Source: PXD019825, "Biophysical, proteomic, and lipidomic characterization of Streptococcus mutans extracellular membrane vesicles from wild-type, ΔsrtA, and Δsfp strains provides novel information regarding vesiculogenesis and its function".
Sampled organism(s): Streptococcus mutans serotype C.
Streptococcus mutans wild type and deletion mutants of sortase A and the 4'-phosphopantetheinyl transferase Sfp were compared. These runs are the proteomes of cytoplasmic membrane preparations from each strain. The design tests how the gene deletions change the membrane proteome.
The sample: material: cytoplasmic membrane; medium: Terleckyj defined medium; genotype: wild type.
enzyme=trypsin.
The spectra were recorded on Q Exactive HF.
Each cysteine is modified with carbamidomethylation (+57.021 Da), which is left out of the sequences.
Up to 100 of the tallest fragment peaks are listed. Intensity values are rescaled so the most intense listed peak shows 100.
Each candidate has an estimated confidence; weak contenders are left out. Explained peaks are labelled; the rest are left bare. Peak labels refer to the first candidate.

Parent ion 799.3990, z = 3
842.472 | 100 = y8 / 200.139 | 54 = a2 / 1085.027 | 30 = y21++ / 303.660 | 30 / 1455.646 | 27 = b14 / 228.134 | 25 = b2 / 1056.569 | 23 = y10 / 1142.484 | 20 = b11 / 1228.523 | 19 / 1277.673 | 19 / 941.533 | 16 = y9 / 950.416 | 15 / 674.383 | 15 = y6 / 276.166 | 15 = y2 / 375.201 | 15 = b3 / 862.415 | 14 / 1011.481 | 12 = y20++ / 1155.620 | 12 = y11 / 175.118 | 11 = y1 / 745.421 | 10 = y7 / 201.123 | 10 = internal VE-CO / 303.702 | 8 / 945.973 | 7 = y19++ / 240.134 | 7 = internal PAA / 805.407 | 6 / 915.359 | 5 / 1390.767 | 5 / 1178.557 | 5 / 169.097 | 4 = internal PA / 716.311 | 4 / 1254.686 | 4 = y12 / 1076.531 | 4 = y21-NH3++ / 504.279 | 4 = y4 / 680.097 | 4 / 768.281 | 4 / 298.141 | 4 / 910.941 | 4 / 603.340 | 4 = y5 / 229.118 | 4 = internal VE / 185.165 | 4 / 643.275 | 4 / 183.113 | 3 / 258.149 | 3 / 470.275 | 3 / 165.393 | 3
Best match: NIFMAAQSAADVVDVPAAVVETR with a sodium ion in place of a proton (+21.982 Da); the site is not settled
Conf.: 0.90
Competing matches: n/a